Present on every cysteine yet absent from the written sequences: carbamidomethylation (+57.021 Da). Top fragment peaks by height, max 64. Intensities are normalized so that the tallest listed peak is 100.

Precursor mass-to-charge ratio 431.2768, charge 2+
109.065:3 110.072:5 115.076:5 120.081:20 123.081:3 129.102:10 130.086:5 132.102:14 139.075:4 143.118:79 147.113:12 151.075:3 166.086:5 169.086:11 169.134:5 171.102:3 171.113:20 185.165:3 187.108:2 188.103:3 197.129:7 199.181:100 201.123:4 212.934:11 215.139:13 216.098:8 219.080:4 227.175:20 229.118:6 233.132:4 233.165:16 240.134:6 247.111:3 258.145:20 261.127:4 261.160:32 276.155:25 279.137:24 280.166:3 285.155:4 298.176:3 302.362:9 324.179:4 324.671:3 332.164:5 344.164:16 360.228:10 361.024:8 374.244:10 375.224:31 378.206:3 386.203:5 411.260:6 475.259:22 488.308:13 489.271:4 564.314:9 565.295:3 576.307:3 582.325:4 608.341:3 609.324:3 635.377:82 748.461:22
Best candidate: IIFLVEK - 0.99
Calculated mass: 860.5371 Da
Precursor mass error: +2.2 ppm
Intensity explained: 54%
Bonds covered: 6 of 6
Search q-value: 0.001
Ions assigned: 120.081 F immonium; 129.102 y1-H2O; 130.086 y1-NH3; 147.113 y1; 199.181 a2; 201.123 internal-VE-CO; 227.175 b2; 229.118 internal-VE; 233.165 internal-IF-CO; 258.145 y2-H2O; 261.160 internal-IF; 276.155 y2; 360.228 internal-FLV; 374.244 b3; 375.224 y3; 488.308 y4; 489.271 internal-FLVE; 635.377 y5; 748.461 y6

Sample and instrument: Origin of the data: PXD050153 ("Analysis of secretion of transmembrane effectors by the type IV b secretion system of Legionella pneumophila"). Sample organism: Legionella pneumophila. The digesting enzyme was trypsin. Acquisition details: instrument Q Exactive, fragmentation HCD.